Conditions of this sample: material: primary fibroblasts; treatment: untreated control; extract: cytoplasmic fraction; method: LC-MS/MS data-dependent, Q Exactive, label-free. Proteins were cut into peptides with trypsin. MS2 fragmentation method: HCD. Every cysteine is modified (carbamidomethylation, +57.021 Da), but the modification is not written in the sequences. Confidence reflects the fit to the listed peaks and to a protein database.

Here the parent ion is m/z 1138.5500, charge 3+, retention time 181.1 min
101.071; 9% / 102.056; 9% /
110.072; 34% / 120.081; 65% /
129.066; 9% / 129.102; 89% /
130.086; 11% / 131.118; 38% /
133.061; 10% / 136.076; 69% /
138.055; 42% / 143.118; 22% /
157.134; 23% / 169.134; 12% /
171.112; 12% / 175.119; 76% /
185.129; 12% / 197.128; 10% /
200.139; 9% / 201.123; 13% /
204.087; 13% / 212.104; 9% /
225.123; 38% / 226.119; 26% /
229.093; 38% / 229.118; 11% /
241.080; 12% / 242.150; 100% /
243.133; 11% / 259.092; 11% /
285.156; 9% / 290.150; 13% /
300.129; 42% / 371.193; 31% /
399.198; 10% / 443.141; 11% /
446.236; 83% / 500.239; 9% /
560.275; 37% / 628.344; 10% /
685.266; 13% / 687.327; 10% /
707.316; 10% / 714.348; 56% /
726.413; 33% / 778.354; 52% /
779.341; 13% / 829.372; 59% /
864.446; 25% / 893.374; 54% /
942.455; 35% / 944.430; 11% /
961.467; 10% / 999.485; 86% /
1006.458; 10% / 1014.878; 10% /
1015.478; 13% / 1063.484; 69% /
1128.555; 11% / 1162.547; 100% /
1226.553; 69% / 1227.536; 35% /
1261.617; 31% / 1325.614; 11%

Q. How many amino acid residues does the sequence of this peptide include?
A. Its length is 31 residues.

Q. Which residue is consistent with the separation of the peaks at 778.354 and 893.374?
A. Taking the difference yields 115.020, in agreement with aspartate (D), residue mass 115.027.

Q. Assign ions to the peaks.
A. 101.071: immonium Q, 102.056: immonium E, 120.081: immonium F, 136.076: immonium Y, 143.118: internal-AV-CO, 157.134: internal-LA-CO, 171.112: internal-AV, 175.119: y1, 185.129: internal-LA, 200.139: internal-AK, 201.123: internal-DL-CO, 212.104: internal-NP, 225.123: b2-NH3, 229.093: internal-NN, 229.118: internal-DL, 241.080: internal-EE-H2O, 242.150: b2, 243.133: internal-LE, 259.092: internal-EE, 285.156: internal-NAV, 300.129: internal-NNA, 371.193: b3, 399.198: internal-VNNA, 446.236: y4, 500.239: b4, 560.275: y5, 685.266: b6-NH3, 707.316: y6, 714.348: y7-CH4SO, 778.354: y7, 893.374: y8, 944.430: b8, 999.485: y10-CH4SO, 1006.458: y9, 1063.484: y10, 1128.555: b10, 1162.547: y11-CH4SO, 1226.553: y11, 1261.617: y12-CH4SO, 1325.614: y12

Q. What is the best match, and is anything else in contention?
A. LQEESDLELAKETFGVNNAVYGIDAM(ox)NPSSR (confidence 0.99)

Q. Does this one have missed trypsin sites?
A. The missed-cleavage count is 1, with no cut after K11.

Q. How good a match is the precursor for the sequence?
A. The theoretical m/z is 1138.5437, which gives an error of +5.5 ppm.

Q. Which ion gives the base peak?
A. m/z 242.150 = b2; the first 2 residues (LQ), charge 1+.

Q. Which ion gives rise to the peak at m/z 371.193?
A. At m/z 371.193 the ion is b3, which denotes the first 3 residues (LQE), charge 1+.